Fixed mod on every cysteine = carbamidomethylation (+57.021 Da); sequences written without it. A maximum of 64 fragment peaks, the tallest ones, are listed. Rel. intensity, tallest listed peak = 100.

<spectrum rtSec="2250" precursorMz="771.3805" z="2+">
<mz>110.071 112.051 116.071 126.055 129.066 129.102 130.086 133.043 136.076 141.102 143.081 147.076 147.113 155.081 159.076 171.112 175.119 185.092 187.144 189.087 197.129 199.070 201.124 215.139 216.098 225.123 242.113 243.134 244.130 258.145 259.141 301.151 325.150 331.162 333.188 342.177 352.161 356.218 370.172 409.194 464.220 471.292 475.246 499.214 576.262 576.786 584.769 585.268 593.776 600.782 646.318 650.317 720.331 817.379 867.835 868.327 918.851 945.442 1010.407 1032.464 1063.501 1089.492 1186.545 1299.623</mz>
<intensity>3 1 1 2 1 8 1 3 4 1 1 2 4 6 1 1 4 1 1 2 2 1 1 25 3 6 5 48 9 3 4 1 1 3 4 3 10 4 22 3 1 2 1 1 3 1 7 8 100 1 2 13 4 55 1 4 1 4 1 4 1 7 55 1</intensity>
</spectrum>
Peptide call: EIIPGSQPGSNEGTR
Match confidence: 0.99
Close rivals: n/a
Precursor error: -1.1 ppm
Explained intensity: 80%
Cleavages seen: 9 of 14
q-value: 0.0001
From protein: Uncharacterized protein (GL50803_0016935, A8B2K1)
Residues: 267-281
Stretches of unproven order: E1-I2, G9-E12, G13-T14
Peak labels: y12^2+ = 593.776, y12 = 1186.545, y8 = 817.379, b2 = 243.134, a2 = 215.139, int PGSQ = 370.172, y13^2+ = 650.317, y12-NH3^2+ = 585.268, y11 = 1089.492, y12-H2O^2+ = 584.769, b2-H2O = 225.123, int PG = 155.081, int PGS = 242.113, b3 = 356.218, y2-NH3 = 259.141, y10 = 1032.464, y9 = 945.442, y3 = 333.188, y1 = 175.119, y7 = 720.331, y8^2+ = 409.194, int SQ = 216.098, y9-H2O^2+ = 464.220, int GT = 159.076, b11-NH3 = 1063.501, y13 = 1299.623

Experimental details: organism=Giardia lamblia ATCC 50803. Conditions of this sample: material: trophozoite cells; medium: TYI-S-33; strain: WB-C6; genotype: parental, metronidazole sensitive. Peptides were produced with trypsin as the protease. The fragmentation method was HCD, and the measurements were made on Q Exactive Plus.